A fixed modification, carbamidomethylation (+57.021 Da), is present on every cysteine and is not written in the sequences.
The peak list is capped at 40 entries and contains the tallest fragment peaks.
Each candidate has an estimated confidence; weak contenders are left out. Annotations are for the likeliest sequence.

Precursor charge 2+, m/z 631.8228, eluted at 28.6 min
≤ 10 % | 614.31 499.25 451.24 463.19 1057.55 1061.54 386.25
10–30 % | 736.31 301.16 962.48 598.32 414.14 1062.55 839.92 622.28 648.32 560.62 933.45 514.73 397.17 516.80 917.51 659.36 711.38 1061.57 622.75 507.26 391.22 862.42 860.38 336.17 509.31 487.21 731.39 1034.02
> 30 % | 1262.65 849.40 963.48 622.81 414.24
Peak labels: 622.28 [y5], 736.31 [y6 +N], 849.40 [y7 +I], 962.48 [y8 +I], 1061.57 [y9 +V], 414.24 [b4], 509.31 [b5-H2O], 622.81 [parent-H2O++]
Suggested sequence: SNVIINCVGMR - firm
PTMs: only the fixed ones
Calculated mass: 1261.6271 Da
Precursor error: +3.1 ppm
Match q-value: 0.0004
Protein match: Putative NADH:ubiquinone oxidoreductase 39 kDa subunit (CHLRE_10g434450v5, Q6V506)
Protein positions: 124-134
Species: Chlamydomonas reinhardtii
Precursor neutral mass: 1261.631 Da

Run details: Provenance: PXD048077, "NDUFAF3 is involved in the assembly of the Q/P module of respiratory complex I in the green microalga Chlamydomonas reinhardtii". Species: Chlamydomonas reinhardtii. Recorded for this sample: material: purified mitochondria; extract: immunoprecipitation eluate. The protein sample was treated with trypsin for digestion. Analysis was carried out on Q Exactive.